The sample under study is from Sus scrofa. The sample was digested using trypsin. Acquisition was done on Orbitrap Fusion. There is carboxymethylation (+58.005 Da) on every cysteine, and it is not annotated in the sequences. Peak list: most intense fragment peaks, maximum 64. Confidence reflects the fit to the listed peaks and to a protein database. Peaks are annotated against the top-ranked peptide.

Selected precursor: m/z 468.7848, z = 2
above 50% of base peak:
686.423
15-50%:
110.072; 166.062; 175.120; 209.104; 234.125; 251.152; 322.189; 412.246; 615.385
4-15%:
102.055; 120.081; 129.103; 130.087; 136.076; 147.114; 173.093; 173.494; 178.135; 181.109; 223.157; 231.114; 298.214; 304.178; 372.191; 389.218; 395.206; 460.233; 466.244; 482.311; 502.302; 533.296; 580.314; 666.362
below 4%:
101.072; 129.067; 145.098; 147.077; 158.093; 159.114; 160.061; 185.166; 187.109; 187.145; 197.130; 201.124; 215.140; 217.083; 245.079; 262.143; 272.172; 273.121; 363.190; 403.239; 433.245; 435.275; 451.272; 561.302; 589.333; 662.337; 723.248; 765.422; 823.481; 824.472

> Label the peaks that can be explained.
- 175.120: y1+
- 389.218: y3+
- 502.302: y4+
- 615.385: y5+
- 686.423: y6+
- 823.481: y7+
- 412.246: y7++
- 251.152: b2+
- 322.189: b3+
- 435.275: b4+
- 158.093: y1-NH3+
- 273.121: y2-NH3+
- 372.191: y3-NH3+
- 403.239: y7-H2O++
- 304.178: b3-H2O+
- 223.157: a2+
- 181.109: internal HA-CO
- 209.104: internal HA
- 298.214: internal ALL
- 110.072: immonium H

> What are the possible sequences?
IHALLVDR
Match confidence: 99%

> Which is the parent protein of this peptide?
Sarcalumenin (SRL, F1RK48), residues 673 to 680; the same sequence is also encoded elsewhere (other genes: 1).